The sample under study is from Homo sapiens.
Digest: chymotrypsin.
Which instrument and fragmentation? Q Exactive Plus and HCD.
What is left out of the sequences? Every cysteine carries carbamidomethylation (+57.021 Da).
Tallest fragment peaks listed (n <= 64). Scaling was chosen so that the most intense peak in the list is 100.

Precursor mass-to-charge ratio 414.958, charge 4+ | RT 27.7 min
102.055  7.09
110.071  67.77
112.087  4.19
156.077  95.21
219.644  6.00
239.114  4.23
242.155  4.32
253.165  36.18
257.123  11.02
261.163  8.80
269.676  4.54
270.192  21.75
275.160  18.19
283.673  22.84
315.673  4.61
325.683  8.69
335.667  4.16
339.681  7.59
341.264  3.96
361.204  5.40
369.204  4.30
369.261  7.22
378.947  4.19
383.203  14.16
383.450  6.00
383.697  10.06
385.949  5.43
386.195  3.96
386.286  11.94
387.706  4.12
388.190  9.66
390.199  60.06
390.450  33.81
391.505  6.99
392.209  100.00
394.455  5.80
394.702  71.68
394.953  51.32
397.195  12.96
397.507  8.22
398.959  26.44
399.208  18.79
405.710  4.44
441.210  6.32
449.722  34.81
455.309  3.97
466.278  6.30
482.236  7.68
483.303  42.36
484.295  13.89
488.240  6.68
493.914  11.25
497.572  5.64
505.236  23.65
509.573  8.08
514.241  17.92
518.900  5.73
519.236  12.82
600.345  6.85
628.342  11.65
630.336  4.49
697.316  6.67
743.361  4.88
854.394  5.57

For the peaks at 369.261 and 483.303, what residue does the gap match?
Gap of 114.042 observed, consistent with residue mass 114.043 for asparagine (N).

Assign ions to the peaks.
156.077 (y1 +H) | 257.123 (y2 +T) | 335.667 (y5 2+ +REQ) | 392.209 (y6 2+ +L) | 449.722 (y7 2+ +D) | 514.241 (y8 2+ +E) | 270.192 (b2 +IR) | 369.261 (b3 +V) | 483.303 (b4 +N) | 242.155 (b4 2+) | 630.336 (b5 +M[Oxidation]) | 315.673 (b5 2+) | 239.114 (y2-H2O) | 383.203 (y6-H2O 2+) | 383.697 (y6-NH3 2+) | 441.210 (y7-NH3 2+) | 505.236 (y8-H2O 2+) | 253.165 (b2-NH3) | 466.278 (b4-NH3) | 341.264 (a3) | 455.309 (a4) | 398.959 (parent-CH4SO 4+) | 102.055 (immonium E) | 110.071 (immonium H) | 112.087 (immonium R-NH3) | 399.208 (parent-CH4SO 4+ isotope)

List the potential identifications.
IRVNM[Oxidation]EDLREQTH
Confidence: 0.99

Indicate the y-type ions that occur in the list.
y1, y2, y5, y6, y7 and y8.

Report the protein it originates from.
Septin-6 (SEPTIN6, Q14141), residues 279 to 291 (shared; other genes: 2).